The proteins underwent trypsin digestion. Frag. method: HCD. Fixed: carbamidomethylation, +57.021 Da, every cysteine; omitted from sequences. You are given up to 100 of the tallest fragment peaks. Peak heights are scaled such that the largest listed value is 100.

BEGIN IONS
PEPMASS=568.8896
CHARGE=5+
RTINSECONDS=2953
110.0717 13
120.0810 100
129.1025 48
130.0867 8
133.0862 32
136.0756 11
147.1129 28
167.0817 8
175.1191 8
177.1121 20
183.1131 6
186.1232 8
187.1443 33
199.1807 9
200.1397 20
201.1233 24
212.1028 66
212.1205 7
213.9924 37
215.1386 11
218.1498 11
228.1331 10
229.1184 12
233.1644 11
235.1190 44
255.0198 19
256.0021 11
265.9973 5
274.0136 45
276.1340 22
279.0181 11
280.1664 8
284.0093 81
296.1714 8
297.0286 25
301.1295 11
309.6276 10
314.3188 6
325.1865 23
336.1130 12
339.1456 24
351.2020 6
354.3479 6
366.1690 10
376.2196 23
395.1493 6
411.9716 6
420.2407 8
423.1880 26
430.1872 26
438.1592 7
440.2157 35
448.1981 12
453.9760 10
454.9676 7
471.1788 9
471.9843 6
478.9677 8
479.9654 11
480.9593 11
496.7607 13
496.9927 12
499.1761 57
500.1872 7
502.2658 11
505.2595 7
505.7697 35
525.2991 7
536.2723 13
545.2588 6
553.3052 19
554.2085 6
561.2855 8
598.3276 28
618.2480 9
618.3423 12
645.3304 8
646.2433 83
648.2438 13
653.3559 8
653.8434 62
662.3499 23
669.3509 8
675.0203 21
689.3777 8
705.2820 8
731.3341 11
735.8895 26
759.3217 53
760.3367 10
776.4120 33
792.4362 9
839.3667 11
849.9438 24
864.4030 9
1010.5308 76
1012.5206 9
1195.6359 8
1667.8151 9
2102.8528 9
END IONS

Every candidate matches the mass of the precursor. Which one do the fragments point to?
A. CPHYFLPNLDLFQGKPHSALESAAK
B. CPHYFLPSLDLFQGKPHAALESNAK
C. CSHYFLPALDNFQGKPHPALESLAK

The peptide is CPHYFLPNLDLFQGKPHSALESAAK (A).

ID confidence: 99%
Explained peaks: 120.0810 [immonium F]; 1010.5308 [y10]; 653.8434 [y13-NH3++]; 129.1025 [y1-H2O]; 505.7697 [y10++]; 440.2157 [int PNLD]; 776.4120 [y8]; 598.3276 [y12++]; 147.1129 [y1]; 735.8895 [y14++]; 201.1233 [y2-NH3]; 849.9438 [y16++]; 325.1865 [int LPN]; 376.2196 [y4]; 662.3499 [y13++]; 675.0203 [y19+++]; 200.1397 [y2-H2O]; 496.7607 [y10-H2O++]; 110.0717 [immonium H]; 618.3423 [y6]; 448.1981 [int HYF]; 218.1498 [y2]; 136.0756 [immonium Y]; 792.4362 [y15++]; 130.0867 [y1-NH3]; 561.2855 [int HYFL]; 705.2820 [b5]; 1195.6359 [y12]; 653.3559 [y13-H2O++]; 689.3777 [y7]; 505.2595 [y5]; 395.1493 [b3]